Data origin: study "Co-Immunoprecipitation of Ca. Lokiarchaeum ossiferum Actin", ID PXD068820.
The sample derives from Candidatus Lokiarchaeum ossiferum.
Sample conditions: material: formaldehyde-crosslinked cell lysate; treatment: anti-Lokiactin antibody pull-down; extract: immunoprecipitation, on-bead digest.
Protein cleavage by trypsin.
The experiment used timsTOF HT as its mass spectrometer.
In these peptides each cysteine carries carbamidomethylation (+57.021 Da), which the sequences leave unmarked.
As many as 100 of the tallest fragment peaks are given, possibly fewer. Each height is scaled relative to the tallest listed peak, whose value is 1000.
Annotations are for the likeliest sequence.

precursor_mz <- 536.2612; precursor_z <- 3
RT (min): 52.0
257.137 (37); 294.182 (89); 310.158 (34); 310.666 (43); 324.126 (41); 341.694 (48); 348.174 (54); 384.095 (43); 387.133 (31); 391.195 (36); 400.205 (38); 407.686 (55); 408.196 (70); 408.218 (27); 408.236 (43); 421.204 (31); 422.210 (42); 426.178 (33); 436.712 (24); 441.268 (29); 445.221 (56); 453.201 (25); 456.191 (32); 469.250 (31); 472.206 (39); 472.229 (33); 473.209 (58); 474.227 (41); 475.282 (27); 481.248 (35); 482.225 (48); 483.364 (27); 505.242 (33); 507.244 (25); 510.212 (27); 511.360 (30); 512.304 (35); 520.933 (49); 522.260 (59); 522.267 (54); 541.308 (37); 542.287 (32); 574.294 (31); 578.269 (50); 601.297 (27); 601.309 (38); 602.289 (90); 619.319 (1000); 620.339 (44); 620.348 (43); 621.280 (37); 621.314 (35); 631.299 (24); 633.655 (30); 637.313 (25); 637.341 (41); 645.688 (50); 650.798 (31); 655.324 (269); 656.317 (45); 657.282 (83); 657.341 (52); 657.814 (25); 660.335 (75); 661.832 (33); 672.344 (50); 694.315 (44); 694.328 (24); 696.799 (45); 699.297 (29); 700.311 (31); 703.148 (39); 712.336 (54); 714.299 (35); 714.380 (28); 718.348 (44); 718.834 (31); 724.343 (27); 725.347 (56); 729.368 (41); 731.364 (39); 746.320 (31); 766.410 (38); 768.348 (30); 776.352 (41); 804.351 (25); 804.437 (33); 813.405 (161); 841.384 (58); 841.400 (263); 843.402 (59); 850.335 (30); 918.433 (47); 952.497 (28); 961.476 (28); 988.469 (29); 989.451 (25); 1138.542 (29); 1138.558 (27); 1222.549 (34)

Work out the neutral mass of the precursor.
1605.762 Da = 3 × (m/z − 1.00728).

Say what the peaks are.
294.182 = y2, 522.267 = y4, 619.319 = y5, 1138.542 = y9, 469.250 = b4, 655.324 = b6, 841.400 = b7, 421.204 = b7 2+, 988.469 = b8, 391.195 = y3-NH3, 505.242 = y4-NH3, 602.289 = y5-NH3, 637.313 = b6-H2O, 813.405 = a7, 510.212 = int. HADW

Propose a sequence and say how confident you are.
AIFHADWFPNNFK
Conf.: 0.99

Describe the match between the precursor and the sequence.
Taking 536.2649 as the calculated m/z, the error equals -6.9 ppm.

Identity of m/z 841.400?
m/z 841.400 corresponds to b7, i.e. the first 7 residues (AIFHADW), charge 1+.